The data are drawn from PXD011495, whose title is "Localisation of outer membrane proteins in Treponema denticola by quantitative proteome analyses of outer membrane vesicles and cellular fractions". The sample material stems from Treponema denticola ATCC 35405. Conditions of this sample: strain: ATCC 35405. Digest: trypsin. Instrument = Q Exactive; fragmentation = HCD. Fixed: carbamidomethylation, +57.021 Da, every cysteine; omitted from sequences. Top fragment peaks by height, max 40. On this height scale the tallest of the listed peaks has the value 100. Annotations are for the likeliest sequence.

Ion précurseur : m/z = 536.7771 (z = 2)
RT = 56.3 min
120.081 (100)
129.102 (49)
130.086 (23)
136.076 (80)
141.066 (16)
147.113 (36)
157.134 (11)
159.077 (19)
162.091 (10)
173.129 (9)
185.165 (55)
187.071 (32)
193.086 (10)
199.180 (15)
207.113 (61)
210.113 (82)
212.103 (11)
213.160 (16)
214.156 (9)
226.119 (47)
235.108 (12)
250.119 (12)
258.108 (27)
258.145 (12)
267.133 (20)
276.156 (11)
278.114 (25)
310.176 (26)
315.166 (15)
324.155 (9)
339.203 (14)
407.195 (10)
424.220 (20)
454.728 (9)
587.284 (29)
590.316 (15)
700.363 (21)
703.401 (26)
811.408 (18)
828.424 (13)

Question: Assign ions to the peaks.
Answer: immonium F (120.081) | y1-H2O (129.102) | y1-NH3 (130.086) | immonium Y (136.076) | y1 (147.113) | y2 (310.176) | int. PQI (339.203) | y3-NH3 (407.195) | y3 (424.220) | y7-NH3++ (454.728) | y4 (587.284) | y5 (700.363) | y6-NH3 (811.408) | y6 (828.424)

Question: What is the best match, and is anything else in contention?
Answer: FPQIYNYK, high, 99%

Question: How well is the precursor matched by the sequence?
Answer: Error +0.7 ppm vs. calculated m/z 536.7767.

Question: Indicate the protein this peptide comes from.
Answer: Signal peptidase I (TDE_2219, Q73KJ9), residues 199 to 206.

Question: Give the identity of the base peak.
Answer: For m/z 120.081, the assignment is immonium F: the immonium ion of phenylalanine.